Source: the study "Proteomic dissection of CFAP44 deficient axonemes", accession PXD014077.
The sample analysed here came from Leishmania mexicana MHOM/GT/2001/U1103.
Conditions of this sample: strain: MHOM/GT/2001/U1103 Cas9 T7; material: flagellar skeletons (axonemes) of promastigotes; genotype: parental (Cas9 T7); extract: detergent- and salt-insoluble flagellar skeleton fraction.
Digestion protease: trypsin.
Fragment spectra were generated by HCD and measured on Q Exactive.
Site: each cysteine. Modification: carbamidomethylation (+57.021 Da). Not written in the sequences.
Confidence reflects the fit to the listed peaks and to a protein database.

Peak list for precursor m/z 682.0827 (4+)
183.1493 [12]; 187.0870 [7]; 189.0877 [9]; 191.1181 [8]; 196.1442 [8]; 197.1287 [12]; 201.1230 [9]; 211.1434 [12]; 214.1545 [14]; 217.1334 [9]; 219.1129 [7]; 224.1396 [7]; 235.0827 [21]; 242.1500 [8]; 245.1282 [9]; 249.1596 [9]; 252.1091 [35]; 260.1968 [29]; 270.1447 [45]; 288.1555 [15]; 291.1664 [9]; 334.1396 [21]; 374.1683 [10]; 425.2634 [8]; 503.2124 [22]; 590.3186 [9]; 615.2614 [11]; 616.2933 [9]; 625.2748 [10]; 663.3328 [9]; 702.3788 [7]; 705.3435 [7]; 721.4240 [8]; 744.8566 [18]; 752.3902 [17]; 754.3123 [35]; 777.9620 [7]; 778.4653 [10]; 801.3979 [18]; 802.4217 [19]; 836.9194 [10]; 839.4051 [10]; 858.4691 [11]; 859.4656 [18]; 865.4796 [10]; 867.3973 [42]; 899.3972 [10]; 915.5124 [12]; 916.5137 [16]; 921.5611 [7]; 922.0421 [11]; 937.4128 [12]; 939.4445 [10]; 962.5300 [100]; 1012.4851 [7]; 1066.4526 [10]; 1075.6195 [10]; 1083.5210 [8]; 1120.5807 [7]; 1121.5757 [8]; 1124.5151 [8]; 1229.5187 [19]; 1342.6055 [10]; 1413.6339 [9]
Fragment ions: 260.1968 y2 +LK, 590.3186 y5 +QSD, 705.3435 y6 +D, 939.4445 y8 +PH, 663.3328 y11(2+) +ETR, 744.8566 y12(2+) +Y, 801.3979 y13(2+) +L, 836.9194 y14(2+) +A, 252.1091 b2 +NH, 625.2748 b5 +PFE, 754.3123 b6 +E, 867.3973 b7 +L, 1124.5151 b9 +WA, 235.0827 b2-NH3, 839.4051 a7, 374.1683 int(PFE), 503.2124 int(PFEE), 616.2933 int(PFEEL)
Top hit: NHPFEELWALYETRPHDQSDLK, almost certain
Elemental formula: C123H177N33O38
Mass error: +3.1 ppm
Matched intensity: 34%
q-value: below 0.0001
Protein's organism: Leishmania mexicana
Measured neutral mass: 2724.302 Da
Stretches of unproven order: N1-H2, P3-E5, E12-R14, P15-H16, Q18-D20, L21-K22